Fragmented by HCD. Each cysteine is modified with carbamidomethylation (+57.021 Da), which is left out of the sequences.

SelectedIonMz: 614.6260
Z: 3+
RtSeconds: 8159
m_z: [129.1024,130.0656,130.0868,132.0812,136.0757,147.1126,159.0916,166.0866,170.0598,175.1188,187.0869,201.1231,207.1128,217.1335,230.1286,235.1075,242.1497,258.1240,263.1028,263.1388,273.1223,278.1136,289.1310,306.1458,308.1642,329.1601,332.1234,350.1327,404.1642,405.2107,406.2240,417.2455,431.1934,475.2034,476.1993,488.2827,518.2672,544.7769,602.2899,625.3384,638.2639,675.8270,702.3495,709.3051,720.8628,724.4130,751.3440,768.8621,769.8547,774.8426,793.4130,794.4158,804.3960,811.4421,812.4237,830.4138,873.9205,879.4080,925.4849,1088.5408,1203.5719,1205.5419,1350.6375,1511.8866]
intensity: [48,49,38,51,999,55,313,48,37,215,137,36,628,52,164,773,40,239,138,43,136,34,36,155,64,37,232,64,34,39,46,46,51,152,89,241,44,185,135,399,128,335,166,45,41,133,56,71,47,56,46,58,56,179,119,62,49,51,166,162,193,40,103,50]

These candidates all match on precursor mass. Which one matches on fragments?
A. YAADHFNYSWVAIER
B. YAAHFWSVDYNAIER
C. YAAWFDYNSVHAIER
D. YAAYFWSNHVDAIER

C, which is YAAWFDYNSVHAIER.

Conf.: 99%
Explained peaks:
imm Y 136.0757
imm W 159.0916
y1 175.1188
a2 207.1128
int(AW-CO) 230.1286
b2 235.1075
int(AW) 258.1240
int(FD) 263.1028
int(YN) 278.1136
b3 306.1458
int(AAW) 329.1601
y7++ 406.2240
y3 417.2455
y4 488.2827
y9++ 544.7769
y10++ 602.2899
y5 625.3384
y11++ 675.8270
y6 724.4130
y12++ 768.8621
b13++ 769.8547
y7-NH3 794.4158
y7 811.4421
y8 925.4849
y9 1088.5408
y10 1203.5719
y11 1350.6375